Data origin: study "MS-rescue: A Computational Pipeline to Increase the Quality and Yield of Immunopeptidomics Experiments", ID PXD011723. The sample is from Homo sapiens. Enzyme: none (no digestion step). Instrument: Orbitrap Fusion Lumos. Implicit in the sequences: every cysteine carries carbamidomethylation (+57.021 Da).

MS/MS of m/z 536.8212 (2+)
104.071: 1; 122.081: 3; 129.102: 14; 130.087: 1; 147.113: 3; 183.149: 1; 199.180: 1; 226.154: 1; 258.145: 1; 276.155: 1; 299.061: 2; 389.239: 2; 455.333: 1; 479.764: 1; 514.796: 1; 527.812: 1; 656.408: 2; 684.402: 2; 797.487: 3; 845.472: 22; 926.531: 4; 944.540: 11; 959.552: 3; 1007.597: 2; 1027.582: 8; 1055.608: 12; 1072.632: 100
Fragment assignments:
1072.632: prec
845.472: y7
129.102: y1-H2O
944.540: y8
926.531: b8
797.487: b7
147.113: y1
684.402: b6
656.408: a6
389.239: y3
276.155: y2
258.145: y2-H2O
130.087: y1-NH3
527.812: prec-H2O²⁺
First choice: KVSQQILEK (high)
Molecular formula: C47H85N13O15; Calculated monoisotopic mass: 1071.6288 Da; Cleavages seen: 5 of 8; Protein: Complex I assembly factor ACAD9, mitochondrial (ACAD9, Q9H845); Species: Homo sapiens; Measured neutral mass: 1071.628 Da; Order not fixed by the main ion series: S3-I6